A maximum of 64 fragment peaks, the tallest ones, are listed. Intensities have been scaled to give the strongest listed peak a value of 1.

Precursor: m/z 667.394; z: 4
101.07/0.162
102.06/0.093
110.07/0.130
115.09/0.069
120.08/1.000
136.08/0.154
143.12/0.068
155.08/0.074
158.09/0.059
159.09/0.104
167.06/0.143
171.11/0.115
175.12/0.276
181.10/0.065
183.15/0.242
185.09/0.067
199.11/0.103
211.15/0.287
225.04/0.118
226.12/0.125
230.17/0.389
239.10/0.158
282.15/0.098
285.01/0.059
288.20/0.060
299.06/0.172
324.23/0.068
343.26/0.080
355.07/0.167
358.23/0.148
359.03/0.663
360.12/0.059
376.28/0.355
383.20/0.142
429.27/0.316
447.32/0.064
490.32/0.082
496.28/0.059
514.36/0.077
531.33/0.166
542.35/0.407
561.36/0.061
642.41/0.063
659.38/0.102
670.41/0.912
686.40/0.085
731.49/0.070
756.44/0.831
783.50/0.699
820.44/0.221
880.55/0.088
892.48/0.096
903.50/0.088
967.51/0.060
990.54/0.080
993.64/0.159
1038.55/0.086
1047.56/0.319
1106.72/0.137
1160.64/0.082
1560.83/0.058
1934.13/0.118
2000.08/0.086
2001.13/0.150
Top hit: [+229.1629]-QALQLPLLPTTTIGSFPQTAAIR
Conf.: 99%
Not ruled out: nothing close
From protein: 5-methyltetrahydropteroyltriglutamate--homocysteine methyltransferase (metE, Q0K0V6) | Species: Cupriavidus necator | Precursor neutral mass: 2665.547 Da
Assignments: 175.12 y1, 288.20 y2, 531.33 y5, 659.38 y6, 756.44 y7, 903.50 y8, 990.54 y9, 1047.56 y10, 1160.64 y11, 1560.83 y15, 358.23 b1, 429.27 b2, 542.35 b3, 670.41 b4, 783.50 b5, 880.55 b6, 993.64 b7, 1106.72 b8, 158.09 y1-NH3, 514.36 a3, 642.41 a4, 143.12 internal IG-CO, 171.11 internal IG, 181.10 internal PT-H2O, 183.15 internal LP-CO, 199.11 internal PT, 211.15 internal LP, 226.12 internal PQ, 324.23 internal LPL, 101.07 imm Q, 120.08 imm F, 230.17 whole tag

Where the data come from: Derived from Cupriavidus necator H16. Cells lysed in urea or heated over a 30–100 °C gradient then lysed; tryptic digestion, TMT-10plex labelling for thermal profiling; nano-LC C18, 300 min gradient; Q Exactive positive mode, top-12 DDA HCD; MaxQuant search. Conditions of this sample: strain: H16; material: cells. Digestion enzyme: trypsin. What were the spectra measured on? Q Exactive. Fragment peaks have been charge-reduced to 1+ wherever their charge could be determined.